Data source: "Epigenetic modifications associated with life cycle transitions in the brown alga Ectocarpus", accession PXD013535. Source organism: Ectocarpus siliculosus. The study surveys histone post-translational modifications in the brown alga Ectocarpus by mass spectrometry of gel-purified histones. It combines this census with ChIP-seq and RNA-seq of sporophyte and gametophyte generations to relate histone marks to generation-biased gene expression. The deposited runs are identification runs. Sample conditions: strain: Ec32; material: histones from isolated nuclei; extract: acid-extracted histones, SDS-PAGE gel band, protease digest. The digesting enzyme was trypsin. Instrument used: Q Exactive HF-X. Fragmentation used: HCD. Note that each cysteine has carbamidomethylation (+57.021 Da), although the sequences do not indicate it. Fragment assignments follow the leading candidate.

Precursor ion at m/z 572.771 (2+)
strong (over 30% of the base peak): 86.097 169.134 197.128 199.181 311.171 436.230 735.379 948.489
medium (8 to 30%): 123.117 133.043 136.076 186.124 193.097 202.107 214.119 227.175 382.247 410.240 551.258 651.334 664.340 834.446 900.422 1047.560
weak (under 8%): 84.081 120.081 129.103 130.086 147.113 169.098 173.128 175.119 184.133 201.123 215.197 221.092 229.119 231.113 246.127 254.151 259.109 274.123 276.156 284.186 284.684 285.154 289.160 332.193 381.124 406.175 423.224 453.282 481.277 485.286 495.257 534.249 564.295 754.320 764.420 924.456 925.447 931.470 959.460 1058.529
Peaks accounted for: 147.113 y1, 276.156 y2, 423.224 y3, 651.334 y5, 764.420 y6, 924.456 y7, 221.092 b2, 381.124 b3, 129.103 y1-H2O, 130.086 y1-NH3, 193.097 a2, 84.081 immonium K-NH3, 86.097 immonium L/I, 120.081 immonium F, 133.043 immonium C(cam), 136.076 immonium Y
Suggested sequence: GYCLVEFEK
How sure: 99%
Intensity explained: 20%; Bond coverage: 6 of 8; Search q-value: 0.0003; Protein match: RNA-binding protein 8A (Esi_0189_0043, D7FPG0); Residues: 143-151; Stretches of unproven order: G1-Y2, V5-E6